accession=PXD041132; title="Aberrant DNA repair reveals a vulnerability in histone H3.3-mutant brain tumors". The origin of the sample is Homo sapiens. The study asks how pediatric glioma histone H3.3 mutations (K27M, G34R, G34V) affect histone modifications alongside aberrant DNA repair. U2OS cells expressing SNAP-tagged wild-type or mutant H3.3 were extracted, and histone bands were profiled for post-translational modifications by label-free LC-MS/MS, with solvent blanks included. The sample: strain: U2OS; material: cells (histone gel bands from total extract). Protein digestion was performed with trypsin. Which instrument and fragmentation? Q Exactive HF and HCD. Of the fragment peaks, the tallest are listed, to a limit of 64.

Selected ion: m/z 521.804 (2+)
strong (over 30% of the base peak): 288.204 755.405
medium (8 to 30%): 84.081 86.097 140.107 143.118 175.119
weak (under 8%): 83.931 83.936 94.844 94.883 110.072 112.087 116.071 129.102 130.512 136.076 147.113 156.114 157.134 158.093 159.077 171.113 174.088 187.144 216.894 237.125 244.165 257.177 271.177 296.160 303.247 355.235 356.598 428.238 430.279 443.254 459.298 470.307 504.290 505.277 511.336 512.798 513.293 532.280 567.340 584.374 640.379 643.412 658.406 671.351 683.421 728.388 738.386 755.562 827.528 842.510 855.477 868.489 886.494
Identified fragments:
86.10 imm L/I
112.09 imm R-NH3
143.12 a2
158.09 y1-NH3
171.11 b2
175.12 y1
271.18 y2-NH3
288.20 y2
355.24 b3
428.24 y6-NH3 2+
511.34 b4
512.80 p-H2O 2+
513.29 p-NH3 2+
640.38 b5
671.35 y5-NH3
738.39 b6-NH3
755.41 b6
855.48 y6-NH3
868.49 b7
Assignment: GLK(prop)REDLR (90%)
Theoretical neutral mass: 1041.5931 Da | Explained intensity: 67% | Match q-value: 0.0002 | Measured neutral mass: 1041.593 Da | Order not fixed by the main ion series: G1-L2